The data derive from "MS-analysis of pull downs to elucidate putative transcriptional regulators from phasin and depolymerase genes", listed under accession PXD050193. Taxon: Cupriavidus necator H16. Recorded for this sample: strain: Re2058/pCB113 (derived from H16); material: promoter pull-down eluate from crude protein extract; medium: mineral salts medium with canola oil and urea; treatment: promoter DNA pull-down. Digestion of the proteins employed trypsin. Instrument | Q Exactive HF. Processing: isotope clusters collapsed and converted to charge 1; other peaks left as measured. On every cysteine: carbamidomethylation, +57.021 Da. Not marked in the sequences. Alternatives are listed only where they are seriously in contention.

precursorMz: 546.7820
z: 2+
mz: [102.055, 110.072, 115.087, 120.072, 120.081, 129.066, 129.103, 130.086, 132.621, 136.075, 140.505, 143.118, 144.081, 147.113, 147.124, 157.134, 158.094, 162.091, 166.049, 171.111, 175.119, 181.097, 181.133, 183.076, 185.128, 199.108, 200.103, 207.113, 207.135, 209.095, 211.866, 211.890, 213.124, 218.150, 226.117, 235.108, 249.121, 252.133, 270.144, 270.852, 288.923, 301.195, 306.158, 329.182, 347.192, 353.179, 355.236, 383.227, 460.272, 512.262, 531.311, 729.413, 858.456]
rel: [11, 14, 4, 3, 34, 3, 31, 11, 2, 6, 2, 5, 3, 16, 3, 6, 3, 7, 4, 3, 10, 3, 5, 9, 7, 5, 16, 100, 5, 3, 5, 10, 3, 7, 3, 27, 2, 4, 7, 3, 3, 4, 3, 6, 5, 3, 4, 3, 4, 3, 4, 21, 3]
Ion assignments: 147.11 y1; 218.15 y2; 347.19 y3; 460.27 y4; 531.31 y5; 729.41 y7; 858.46 y8; 235.11 b2; 129.10 y1-18; 130.09 y1-17; 329.18 y3-18; 207.11 a2; 157.13 internal AI-28; 171.11 internal PT-28; 181.10 internal PT-18; 185.13 internal AI; 199.11 internal PT; 252.13 internal PTA-18; 270.14 internal PTA; 383.23 internal PTAI; 102.06 imm E; 120.08 imm F
Suggested sequence: SFEPTAIEAK
How sure: 0.99
Not ruled out: n/a
Modified residues: none
Calculated monoisotopic mass: 1091.5499 Da
Cleavages seen: 7 of 9
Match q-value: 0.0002
Protein: Valine--tRNA ligase (valS, Q0K841)
Position in protein: 11-20
Protein's organism: Cupriavidus necator
Order not shown by the fragments: S1-F2, P4-T5